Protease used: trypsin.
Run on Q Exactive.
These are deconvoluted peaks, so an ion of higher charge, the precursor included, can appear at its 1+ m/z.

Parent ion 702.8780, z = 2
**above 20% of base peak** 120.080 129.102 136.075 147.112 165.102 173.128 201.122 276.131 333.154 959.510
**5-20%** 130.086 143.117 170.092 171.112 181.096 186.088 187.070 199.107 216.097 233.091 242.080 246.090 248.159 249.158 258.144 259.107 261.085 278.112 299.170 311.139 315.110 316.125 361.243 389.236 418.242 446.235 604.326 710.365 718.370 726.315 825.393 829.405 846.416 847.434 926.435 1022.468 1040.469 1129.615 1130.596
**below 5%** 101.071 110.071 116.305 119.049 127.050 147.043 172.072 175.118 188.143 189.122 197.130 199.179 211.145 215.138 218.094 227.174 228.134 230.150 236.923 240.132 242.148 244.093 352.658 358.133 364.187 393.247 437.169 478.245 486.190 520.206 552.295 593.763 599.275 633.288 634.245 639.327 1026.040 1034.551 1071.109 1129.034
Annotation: 120.080 = Imm-F, 276.131 = b2, 333.154 = b3, 959.510 = y9, 129.102 = y1-H2O, 147.112 = y1, 829.405 = y8-NH3, 1129.615 = y11, 718.370 = y7, 259.107 = b2-NH3, 248.159 = y2, 418.242 = a4, 130.086 = y1-NH3, 604.326 = y6, 299.170 = int QGI, 446.235 = b4, 316.125 = b3-NH3, 846.416 = y8, 361.243 = y3, 244.093 = int GGE, 358.133 = int NGGE, 230.150 = y2-H2O, 101.071 = Imm-Q
Putative IDs: {"FQGIIQNGGEITK": "99%"}
Formula: C62H101N17O20
Calculated monoisotopic mass: 1403.7409 Da
Precursor error: +0.4 ppm
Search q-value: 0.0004
Residues the ladder does not order: F1-Q2, G8-E10